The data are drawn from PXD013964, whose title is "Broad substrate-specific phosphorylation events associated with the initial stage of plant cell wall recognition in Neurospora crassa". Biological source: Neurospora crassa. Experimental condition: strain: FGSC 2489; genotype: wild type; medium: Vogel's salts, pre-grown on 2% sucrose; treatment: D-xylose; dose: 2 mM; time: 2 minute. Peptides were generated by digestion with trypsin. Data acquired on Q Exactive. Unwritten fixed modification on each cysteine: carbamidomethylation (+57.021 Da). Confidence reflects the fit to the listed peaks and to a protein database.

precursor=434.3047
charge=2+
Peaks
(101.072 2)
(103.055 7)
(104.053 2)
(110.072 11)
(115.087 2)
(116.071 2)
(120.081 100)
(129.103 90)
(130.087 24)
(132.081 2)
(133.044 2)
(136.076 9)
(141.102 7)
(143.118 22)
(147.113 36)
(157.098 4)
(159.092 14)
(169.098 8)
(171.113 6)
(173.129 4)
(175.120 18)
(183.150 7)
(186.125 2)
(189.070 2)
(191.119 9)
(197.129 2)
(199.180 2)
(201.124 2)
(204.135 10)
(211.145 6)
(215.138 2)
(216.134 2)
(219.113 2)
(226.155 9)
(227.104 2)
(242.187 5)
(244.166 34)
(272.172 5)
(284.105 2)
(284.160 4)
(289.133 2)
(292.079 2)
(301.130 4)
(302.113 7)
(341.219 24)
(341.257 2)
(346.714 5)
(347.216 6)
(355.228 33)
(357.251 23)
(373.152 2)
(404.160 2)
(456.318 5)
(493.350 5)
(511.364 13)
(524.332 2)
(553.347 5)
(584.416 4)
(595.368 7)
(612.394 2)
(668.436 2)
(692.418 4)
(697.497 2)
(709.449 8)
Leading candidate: GLIKVPIK [near certain]
Elemental formula: C42H78N10O9; Calculated monoisotopic mass: 866.5953 Da; Precursor error: -0.5 ppm; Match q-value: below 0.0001; Source protein: Alcohol dehydrogenase 1 (adh-1, Q9P6C8); Residues: 317-324; Precursor neutral mass: 866.595 Da
Labelled peaks: y1-H2O at 129.103, y1-NH3 at 130.087, a2 at 143.118, y1 at 147.113, b2 at 171.113, y2-H2O at 242.187, IKV internal at 341.257, y3 at 357.251, y4 at 456.318, b5-H2O at 493.350, b5 at 511.364, y5 at 584.416, y6 at 697.497